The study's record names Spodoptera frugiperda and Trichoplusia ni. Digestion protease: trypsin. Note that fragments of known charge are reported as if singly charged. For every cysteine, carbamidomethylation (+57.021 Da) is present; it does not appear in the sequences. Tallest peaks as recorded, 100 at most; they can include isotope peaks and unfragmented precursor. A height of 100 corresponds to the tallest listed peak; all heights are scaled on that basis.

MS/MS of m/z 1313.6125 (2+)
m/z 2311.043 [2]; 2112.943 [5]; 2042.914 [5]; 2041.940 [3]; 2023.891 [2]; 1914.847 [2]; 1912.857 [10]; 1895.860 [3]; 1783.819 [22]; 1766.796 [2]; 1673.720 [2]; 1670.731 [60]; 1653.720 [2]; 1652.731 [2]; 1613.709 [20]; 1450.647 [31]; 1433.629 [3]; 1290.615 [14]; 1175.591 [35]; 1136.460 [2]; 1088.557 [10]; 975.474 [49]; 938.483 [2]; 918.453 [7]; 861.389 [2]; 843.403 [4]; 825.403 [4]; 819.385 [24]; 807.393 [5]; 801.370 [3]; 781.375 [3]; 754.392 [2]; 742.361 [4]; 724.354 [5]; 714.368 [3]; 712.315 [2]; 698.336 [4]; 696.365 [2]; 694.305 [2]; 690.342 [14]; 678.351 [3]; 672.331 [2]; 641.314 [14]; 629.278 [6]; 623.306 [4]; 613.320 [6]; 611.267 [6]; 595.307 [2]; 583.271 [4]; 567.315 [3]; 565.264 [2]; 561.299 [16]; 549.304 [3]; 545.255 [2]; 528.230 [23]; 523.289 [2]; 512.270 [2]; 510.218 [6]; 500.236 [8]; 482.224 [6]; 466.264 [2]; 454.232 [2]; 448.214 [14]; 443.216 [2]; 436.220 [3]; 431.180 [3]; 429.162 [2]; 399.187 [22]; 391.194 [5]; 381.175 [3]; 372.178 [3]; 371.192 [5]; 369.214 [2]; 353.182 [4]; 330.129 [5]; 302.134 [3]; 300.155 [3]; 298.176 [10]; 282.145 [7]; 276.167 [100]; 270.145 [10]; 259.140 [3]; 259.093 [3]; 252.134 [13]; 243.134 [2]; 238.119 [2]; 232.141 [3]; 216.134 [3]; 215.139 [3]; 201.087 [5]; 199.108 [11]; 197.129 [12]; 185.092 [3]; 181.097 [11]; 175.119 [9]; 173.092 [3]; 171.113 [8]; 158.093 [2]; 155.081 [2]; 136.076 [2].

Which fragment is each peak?
imm Y at 136.076, internal TA-18 at 155.081, y_1-17 at 158.093, internal LG at 171.113, internal TA at 173.092, y_1 at 175.119, internal TP-18 at 181.097, b_2-18 at 197.129, internal TP at 199.108, internal AE at 201.087, b_2 at 215.139, internal EL at 243.134, internal PTA-18 at 252.134, internal EE at 259.093, y_2-17 at 259.140, internal PTA at 270.145, y_2 at 276.167, internal TTP-18 at 282.145, b_3-18 at 298.176, internal TTP at 300.155, internal TAE at 302.134, internal AEE at 330.129, internal TPTA at 371.192, internal EEL at 372.178, y_3 at 391.194, internal PTAE at 399.187, internal TAEE at 431.180, internal AEEL at 443.216, y_4 at 448.214, internal PTAEE at 528.230, y_5 at 561.299, b_6-18 at 567.315, internal PTAEEL at 641.314, y_6-18 at 672.331, y_6 at 690.342, b_7 at 714.368, y_7-18 at 801.370, y_7 at 819.385, b_8-18 at 825.403, b_8 at 843.403, y_8 at 918.453, b_9-18 at 938.483, y_9 at 975.474, y_10 at 1088.557, y_11 at 1175.591, y_12 at 1290.615, b_13-18 at 1433.629, y_13 at 1450.647, y_14 at 1613.709, y_15-18 at 1652.731, y_15 at 1670.731, y_16-17 at 1766.796, y_16 at 1783.819, y_17 at 1912.857, y_18-18 at 2023.891, y_19 at 2112.943, y_21 at 2311.043

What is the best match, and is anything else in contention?
LTTPTAEELGYCDSIGVEELGDTR
Confidence in the match: 0.99

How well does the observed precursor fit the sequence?
We calculate m/z 1313.6131, so the error is -0.4 ppm.